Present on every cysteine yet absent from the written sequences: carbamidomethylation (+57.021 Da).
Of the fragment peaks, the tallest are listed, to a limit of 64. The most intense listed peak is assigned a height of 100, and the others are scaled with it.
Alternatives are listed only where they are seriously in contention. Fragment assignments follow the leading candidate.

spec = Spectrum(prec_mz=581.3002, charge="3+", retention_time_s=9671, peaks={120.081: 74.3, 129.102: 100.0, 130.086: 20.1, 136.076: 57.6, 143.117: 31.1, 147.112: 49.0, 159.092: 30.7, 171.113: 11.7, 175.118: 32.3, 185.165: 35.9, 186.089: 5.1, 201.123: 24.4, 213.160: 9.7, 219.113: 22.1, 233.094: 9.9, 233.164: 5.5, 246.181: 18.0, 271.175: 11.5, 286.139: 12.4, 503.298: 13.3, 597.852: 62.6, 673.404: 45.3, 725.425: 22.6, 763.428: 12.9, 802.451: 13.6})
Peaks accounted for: {"y1 +K": 147.11, "y2 +V": 246.18, "y4 +AW": 503.30, "y6 +GL": 673.40, "y7 +E": 802.45, "b3 +AGG": 186.09, "y1-18": 129.10, "y1-17": 130.09, "int(GEV)": 286.14, "immonium W": 159.09}
Call: AGGLGNGEVNAEGLAWVK (confidence 90%)
Monoisotopic mass: 1740.8795 Da; Precursor mass error: -0.4 ppm; Bond coverage: 6 of 17; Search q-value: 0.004

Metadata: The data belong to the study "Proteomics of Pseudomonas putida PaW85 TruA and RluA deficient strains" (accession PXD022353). The biological source of the sample is Pseudomonas putida KT2440. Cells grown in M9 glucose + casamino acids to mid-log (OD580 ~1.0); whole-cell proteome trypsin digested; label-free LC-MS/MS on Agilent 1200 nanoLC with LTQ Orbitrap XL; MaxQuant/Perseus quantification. Experimental condition: strain: PaW85 (KT2440 isogenic); material: whole cells; genotype: rluA deletion; medium: M9 glucose + casamino acids; time: mid-log phase. The enzyme used for digestion was trypsin. Instrument for these spectra: LTQ Orbitrap XL.